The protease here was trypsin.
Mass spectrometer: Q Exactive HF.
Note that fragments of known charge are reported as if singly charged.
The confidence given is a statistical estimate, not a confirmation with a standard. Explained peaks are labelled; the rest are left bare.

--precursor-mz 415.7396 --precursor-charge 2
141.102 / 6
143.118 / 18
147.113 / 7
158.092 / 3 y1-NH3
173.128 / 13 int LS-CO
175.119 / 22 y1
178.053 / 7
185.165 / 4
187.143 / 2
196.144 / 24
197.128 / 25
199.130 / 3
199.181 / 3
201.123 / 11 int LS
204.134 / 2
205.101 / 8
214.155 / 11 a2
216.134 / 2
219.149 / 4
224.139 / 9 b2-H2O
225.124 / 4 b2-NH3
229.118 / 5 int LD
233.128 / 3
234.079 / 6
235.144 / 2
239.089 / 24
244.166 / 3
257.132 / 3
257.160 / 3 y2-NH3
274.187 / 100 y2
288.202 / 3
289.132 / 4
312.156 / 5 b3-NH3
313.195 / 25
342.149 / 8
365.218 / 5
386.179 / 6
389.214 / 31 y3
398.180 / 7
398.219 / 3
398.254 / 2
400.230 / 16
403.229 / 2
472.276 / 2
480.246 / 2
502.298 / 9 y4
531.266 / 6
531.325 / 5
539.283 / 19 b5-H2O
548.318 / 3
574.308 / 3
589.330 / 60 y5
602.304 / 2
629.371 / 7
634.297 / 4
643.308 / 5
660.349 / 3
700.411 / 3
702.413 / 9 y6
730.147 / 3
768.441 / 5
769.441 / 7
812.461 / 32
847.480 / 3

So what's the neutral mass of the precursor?
(m/z − 1.00728) × 2 = 829.465 Da.

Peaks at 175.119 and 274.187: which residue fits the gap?
It works out to 99.068, which fits valine (V) (residue mass 99.068).

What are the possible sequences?
QLSLDVR
Estimated confidence: confident

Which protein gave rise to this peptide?
Suppressor of SWI4 1 homolog (Ppan, Q91YU8), residues 45 to 51.

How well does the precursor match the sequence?
The computed m/z is 415.7402; the error is therefore -1.3 ppm.